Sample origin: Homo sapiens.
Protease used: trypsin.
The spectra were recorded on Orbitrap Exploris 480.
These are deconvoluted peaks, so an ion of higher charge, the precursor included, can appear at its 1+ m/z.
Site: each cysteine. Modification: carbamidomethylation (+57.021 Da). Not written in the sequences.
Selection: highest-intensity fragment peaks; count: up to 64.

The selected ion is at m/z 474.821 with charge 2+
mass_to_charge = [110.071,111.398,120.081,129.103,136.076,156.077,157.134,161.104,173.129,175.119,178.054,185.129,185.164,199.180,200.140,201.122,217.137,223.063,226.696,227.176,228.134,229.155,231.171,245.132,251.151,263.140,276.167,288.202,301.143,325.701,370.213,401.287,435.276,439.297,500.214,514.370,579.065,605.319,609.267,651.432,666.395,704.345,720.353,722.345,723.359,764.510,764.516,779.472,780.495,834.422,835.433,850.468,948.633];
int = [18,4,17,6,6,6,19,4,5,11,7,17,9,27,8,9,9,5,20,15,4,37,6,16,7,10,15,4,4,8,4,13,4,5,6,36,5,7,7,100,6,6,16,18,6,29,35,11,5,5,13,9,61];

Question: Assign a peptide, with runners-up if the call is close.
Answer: AIHLLLRI
Probability correct: 0.90
Close rivals: AILHLLRI (0.05)

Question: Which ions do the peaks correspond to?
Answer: 288.202 -> y2, 401.287 -> y3, 514.370 -> y4, 764.516 -> y6, 439.297 -> y7(2+), 185.129 -> b2, 435.276 -> b4, 157.134 -> a2, 948.633 -> parent, 110.071 -> imm H